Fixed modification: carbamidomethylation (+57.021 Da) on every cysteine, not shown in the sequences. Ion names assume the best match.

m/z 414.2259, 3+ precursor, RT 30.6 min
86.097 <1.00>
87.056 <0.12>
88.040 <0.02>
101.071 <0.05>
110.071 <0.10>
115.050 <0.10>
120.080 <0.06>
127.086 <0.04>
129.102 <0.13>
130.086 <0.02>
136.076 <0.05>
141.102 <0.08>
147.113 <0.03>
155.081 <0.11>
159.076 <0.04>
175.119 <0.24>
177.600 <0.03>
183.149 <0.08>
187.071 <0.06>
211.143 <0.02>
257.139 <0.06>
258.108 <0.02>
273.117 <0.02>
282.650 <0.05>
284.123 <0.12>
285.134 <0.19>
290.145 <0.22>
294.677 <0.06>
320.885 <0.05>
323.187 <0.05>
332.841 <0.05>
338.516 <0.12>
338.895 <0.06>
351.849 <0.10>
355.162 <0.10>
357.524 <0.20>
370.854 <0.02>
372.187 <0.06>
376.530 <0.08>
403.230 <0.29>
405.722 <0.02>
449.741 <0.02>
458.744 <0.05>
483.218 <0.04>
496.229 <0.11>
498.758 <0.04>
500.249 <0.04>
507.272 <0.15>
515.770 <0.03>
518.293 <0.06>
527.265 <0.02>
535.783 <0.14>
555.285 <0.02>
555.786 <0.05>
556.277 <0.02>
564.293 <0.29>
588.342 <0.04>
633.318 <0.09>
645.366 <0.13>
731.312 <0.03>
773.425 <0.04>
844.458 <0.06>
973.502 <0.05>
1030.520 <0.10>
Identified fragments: 175.119 y1; 290.145 y2; 403.230 y3; 645.366 y4; 323.187 y4 2+; 773.425 y5; 844.458 y6; 973.502 y7; 1030.520 y8; 515.770 y8 2+; 564.293 y9 2+; 376.530 y9 3+; 211.143 b2; 273.117 y2-NH3; 555.285 y9-H2O 2+; 183.149 a2; 127.086 int PG-CO; 155.081 int PG; 159.076 int GE-CO; 187.071 int GE; 258.108 int GEA; 284.123 int PGE; 355.162 int PGEA; 483.218 int PGEAQ; 86.097 Imm-L/I; 88.040 Imm-D; 101.071 Imm-Q
Potential peptides:
* LPGEAQK[GG]IDR - 99%
Modifications: a diglycine remnant of ubiquitin on K7
Error: -1.0 ppm
Explained intensity: 56%
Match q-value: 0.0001
Neutral mass: 1239.656 Da
Order not fixed by the main ion series: none

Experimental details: The biological material was derived from Mus musculus. Sample conditions: material: macrophages; treatment: lipopolysaccharide; extract: K-ε-GG ubiquitin remnant peptide enrichment. Enzyme: trypsin. The instrument was Q Exactive, and the fragmentation method was HCD.